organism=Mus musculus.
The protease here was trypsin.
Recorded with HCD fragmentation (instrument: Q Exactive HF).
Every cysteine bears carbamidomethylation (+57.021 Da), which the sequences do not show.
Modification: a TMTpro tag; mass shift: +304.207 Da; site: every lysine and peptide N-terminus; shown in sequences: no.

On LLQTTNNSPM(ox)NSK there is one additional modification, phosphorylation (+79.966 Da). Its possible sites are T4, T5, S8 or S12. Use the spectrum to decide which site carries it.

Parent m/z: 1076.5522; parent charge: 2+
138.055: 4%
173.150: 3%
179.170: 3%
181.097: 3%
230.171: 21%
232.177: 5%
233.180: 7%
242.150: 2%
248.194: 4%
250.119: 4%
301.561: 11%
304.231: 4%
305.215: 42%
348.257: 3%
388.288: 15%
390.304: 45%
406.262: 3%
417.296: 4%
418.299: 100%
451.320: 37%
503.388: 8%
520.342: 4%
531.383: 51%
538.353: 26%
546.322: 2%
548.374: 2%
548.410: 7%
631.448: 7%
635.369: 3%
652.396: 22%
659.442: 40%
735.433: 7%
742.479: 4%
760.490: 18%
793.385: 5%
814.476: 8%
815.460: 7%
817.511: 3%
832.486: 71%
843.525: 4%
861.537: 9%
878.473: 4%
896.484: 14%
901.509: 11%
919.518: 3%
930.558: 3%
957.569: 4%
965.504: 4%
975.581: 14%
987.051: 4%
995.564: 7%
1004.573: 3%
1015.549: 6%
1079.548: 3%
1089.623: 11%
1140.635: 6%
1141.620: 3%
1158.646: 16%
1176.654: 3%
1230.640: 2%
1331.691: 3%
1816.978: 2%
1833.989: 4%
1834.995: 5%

Position of the modification: S8. Written out: LLQTTNNS(ph)PM(ox)NSK. Judged by b5 at 861.537, b6 at 975.581 and b7 at 1089.623, the fit is to S8 and not to T5. The site that agrees with b4 at 760.490, b6 at 975.581 and b7 at 1089.623 is S8 and not T4. y2 at 538.353, y3 at 652.396 and y5 at 896.484 can be matched with the modification on S8, but not with it on S12.

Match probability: 0.99
Fragment assignments:
ion	m/z
b1	418.30
y5-CH4SO	832.49
b2	531.38
a1	390.30
intact tag	305.22
b3	659.44
y1	451.32
y2	538.35
y3	652.40
b4	760.49
b8-H3PO4	1158.65
y5	896.48
b6	975.58
b7	1089.62
b5	861.54
a2	503.39
y4-CH4SO	735.43
a3	631.45
b5-H2O	843.53
b4-H2O	742.48
y2-H2O	520.34
y5-H2O	878.47
y6-H3PO4	965.50
b6-H2O	957.57
y3-NH3	635.37
y7-H3PO4	1079.55
int. LQ	242.15